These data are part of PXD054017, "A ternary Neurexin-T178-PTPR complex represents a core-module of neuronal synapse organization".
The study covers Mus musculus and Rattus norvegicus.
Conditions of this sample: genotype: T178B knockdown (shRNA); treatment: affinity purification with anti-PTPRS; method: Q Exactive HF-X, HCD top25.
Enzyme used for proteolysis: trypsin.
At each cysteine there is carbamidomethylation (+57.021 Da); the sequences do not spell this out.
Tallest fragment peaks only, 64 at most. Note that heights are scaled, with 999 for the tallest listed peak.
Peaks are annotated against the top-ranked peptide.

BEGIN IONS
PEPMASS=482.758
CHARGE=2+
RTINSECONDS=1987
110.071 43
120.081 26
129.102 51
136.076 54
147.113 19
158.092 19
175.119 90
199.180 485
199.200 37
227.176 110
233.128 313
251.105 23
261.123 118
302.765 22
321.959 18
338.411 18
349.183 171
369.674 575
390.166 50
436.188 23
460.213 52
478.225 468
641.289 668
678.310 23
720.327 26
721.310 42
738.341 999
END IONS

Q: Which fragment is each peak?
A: 175.119 = y1 +R, 349.183 = y3 +SS, 478.225 = y4 +E, 641.289 = y5 +Y, 738.341 = y6 +P, 369.674 = y6(2+), 227.176 = b2 +IL, 158.092 = y1-17, 460.213 = y4-18, 720.327 = y6-18, 721.310 = y6-17, 199.180 = a2, 233.128 = internal-PY-28, 261.123 = internal-PY, 390.166 = internal-PYE, 136.076 = imm Y

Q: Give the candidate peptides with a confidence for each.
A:
* ILPYESSR (0.99)

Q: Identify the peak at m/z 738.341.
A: The peak at m/z 738.341 comes from y6, that is, the last 6 residues (PYESSR), charge 1+.

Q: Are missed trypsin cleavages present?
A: None present.

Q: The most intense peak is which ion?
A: m/z 738.341 is due to y6, that is, the last 6 residues (PYESSR), charge 1+.